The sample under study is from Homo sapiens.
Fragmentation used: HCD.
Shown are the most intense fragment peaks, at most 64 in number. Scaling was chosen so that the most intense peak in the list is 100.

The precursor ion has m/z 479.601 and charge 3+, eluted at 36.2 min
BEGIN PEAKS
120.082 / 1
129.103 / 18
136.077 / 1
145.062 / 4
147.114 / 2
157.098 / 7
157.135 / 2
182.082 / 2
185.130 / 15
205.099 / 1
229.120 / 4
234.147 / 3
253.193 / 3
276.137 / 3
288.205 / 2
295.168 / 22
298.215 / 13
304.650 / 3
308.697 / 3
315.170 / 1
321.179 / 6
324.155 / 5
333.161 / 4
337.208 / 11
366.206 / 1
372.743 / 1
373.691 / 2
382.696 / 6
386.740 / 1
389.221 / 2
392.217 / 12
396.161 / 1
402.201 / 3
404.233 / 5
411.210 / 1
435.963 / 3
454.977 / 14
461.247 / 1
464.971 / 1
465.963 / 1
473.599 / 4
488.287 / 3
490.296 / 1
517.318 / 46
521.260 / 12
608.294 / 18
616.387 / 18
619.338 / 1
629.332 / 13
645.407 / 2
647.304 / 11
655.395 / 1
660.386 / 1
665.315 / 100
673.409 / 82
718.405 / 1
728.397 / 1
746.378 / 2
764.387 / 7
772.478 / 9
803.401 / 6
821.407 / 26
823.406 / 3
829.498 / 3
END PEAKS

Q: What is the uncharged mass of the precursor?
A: Taking the proton mass 1.00728 off the m/z and then multiplying by 3 gives 1435.781 Da.

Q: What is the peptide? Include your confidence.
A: KGFALVGVGSEASSK, probability 99%

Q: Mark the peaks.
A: 120.082 -> imm. F, 129.103 -> y1-H2O+, 145.062 -> internal GS, 147.114 -> y1+, 157.098 -> internal VG, 157.135 -> internal AL-CO, 185.130 -> internal AL, 205.099 -> internal GF, 234.147 -> y2+, 276.137 -> internal GFA, 304.650 -> y6++, 308.697 -> b6++, 321.179 -> y3+, 324.155 -> y7-H2O++, 333.161 -> y7++, 337.208 -> b7++, 373.691 -> y8-H2O++, 382.696 -> y8++, 386.740 -> b8++, 389.221 -> internal GFAL, 392.217 -> y4+, 402.201 -> y9-H2O++, 404.233 -> b4+, 411.210 -> y9++, 473.599 -> prec-H2O+++, 517.318 -> b5+, 521.260 -> y5+, 608.294 -> y6+, 616.387 -> b6+, 647.304 -> y7-H2O+, 655.395 -> b7-H2O+, 665.315 -> y7+, 673.409 -> b7+, 746.378 -> y8-H2O+, 764.387 -> y8+, 772.478 -> b8+, 803.401 -> y9-H2O+, 821.407 -> y9+, 829.498 -> b9+

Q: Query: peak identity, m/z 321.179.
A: The ion y3+ accounts for m/z 321.179: the last 3 residues (SSK), charge 1+.

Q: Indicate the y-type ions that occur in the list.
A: y1, y2, y3, y4, y5, y6, y7, y8 and y9.